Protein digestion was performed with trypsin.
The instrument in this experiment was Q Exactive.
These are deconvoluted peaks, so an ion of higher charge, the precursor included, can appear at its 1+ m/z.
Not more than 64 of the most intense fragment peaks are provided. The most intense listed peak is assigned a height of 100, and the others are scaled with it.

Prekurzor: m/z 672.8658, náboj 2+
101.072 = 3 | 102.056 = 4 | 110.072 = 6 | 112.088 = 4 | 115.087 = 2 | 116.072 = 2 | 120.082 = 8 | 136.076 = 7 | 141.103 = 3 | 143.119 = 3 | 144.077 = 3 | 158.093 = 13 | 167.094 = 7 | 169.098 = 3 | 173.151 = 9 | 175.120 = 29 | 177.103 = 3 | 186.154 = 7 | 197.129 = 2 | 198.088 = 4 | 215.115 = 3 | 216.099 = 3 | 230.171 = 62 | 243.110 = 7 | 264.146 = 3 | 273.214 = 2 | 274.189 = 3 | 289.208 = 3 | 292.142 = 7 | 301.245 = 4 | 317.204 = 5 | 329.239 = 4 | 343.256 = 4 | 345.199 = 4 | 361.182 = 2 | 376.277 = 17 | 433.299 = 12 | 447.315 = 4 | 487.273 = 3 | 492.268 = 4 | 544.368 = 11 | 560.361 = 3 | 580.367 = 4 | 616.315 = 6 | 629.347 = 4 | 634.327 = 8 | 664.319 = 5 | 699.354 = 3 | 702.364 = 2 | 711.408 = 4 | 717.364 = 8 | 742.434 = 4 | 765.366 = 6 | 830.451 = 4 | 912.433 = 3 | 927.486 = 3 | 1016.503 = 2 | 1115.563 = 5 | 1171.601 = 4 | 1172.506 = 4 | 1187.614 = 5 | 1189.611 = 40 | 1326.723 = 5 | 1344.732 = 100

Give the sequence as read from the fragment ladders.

The precursor m/z of 672.8658 at charge 2+ translates to a neutral mass of 1343.717 Da.

y ladder, starting at 19.018 for water plus a proton, read from the C-terminus:
y1 376.277: +357.259 = K(+229.16)
y2 433.299: +57.022 = G
y3 580.367: +147.068 = F
y4 711.408: +131.041 = M
y6 927.486: +216.078 = a gap that may be D + T, or E + S (this step gives no order)
Last y ion to whole peptide (MH+): 417.24 = a gap that may be G + M, or S + T, after taking off the terminal +229.16 (this step gives no order)

The b ions, taken from the N-terminus, build up from a proton (1.007):
b1 317.204: +316.197 = S with the terminal +229.16
b ion 634.327: +317.123 = a gap that may be M + W (this step gives no order)
b ion 765.366: +131.039 = M
b ion 912.433: +147.067 = F
Delta (MH+ - H2O - last b): 414.28 = a gap that may be G + K(+229.16) (this step gives no order)

Joining the ladders at b 317.204 and y 927.486: 101.04 = T

Reading, N- to C-terminus: [+229.1629]-ST{216.078}MFGK[+229.1629] (unresolved stretches are given as masses).

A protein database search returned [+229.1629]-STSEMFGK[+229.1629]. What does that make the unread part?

SE weighs 216.075, for the gap of 216.078.
Its calculated mass is 1343.716 Da, and the precursor gives 1343.717.

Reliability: 0.99
Assigned peaks:
  102.06 immonium E
  120.08 immonium F
  230.17 tag ion
  289.21 a(1)
  317.20 b(1)
  376.28 y(1)
  433.30 y(2)
  487.27 b(3)-H2O
  580.37 y(3)
  616.32 b(4)-H2O
  634.33 b(4)
  711.41 y(4)
  765.37 b(5)
  912.43 b(6)
  927.49 y(6)
  1344.73 precursor